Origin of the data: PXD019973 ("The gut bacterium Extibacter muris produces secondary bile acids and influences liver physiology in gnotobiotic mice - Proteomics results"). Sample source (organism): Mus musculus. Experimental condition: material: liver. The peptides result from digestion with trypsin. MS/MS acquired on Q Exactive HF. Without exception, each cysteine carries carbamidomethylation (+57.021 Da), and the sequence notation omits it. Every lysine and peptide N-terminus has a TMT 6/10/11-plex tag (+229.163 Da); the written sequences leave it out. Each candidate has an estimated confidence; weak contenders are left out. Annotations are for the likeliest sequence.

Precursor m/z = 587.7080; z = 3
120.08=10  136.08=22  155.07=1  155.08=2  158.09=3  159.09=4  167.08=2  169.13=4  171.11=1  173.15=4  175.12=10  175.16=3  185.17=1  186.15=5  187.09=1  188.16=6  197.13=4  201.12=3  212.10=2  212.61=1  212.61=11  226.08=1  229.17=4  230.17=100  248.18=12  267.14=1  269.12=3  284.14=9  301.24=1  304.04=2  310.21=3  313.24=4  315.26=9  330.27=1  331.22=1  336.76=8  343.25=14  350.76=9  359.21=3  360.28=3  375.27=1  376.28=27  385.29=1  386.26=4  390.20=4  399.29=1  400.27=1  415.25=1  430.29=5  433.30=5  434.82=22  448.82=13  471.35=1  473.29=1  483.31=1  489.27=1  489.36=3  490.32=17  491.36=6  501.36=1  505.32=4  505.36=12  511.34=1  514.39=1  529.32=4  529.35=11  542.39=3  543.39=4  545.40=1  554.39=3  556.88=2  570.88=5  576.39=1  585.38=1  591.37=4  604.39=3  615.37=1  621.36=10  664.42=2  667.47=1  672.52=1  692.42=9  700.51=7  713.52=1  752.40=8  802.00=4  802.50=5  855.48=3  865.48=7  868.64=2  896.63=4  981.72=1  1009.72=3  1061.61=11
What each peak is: 376.28 y1, 490.32 y2, 621.36 y3, 752.40 y4, 865.48 y5, 1061.61 y7, 343.25 b1, 700.51 b2, 350.76 b2++, 399.29 b3++, 896.63 b4, 448.82 b4++, 1009.72 b5, 505.36 b5++, 570.88 b6++, 473.29 y2-NH3, 315.26 a1, 672.52 a2, 868.64 a4, 981.72 a5, 310.21 internal-PVL, 554.39 internal-KPV, 667.47 internal-KPVL, 230.17 cleaved tag
First choice: IKPVLMMNK, 99%
Modified residues: only the fixed ones
Formula: C72[13C]12H148N15[15N]3O17S2
Precursor error: -0.2 ppm
Backbone bonds with an ion: 8 of 8
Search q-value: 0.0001
Protein's organism: Mus musculus